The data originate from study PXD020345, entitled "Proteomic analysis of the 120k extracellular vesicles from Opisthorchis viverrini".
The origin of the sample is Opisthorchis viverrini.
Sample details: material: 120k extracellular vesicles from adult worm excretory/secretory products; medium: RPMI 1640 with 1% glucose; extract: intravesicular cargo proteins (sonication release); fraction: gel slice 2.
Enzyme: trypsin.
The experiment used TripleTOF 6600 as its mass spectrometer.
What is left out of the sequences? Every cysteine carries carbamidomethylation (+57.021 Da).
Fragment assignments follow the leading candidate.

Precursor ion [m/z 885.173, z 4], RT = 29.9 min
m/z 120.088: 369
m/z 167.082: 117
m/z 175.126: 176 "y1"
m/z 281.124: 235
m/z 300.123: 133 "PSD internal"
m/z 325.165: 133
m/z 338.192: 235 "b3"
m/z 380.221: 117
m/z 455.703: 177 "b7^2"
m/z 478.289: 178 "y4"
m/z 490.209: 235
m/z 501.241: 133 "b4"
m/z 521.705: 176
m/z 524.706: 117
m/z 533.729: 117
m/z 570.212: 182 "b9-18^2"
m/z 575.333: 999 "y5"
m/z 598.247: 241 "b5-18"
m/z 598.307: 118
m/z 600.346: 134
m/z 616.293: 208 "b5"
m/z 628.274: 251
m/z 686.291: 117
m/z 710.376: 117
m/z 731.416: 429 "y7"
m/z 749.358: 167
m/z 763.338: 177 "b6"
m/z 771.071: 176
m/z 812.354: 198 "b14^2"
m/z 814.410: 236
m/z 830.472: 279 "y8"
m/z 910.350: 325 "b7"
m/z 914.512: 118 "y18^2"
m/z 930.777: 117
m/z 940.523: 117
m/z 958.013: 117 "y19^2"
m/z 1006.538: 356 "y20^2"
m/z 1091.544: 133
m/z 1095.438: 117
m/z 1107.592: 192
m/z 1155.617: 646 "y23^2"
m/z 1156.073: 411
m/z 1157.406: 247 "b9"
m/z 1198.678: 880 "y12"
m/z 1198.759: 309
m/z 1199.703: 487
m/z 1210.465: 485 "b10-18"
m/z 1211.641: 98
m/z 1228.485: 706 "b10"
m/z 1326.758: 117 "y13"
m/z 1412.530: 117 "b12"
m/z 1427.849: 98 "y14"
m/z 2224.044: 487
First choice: SHLYDFM(+15.99)CSAPSNPSDVDATKPASLVGVPGFVR
Estimated confidence: 99%
Competing matches: none found
PTMs: oxidation on M7
Formula: C155H237N41O50S2
Theoretical neutral mass: 3536.6704 Da
Cleavages seen: 19 of 32
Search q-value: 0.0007
Neutral mass: 3536.663 Da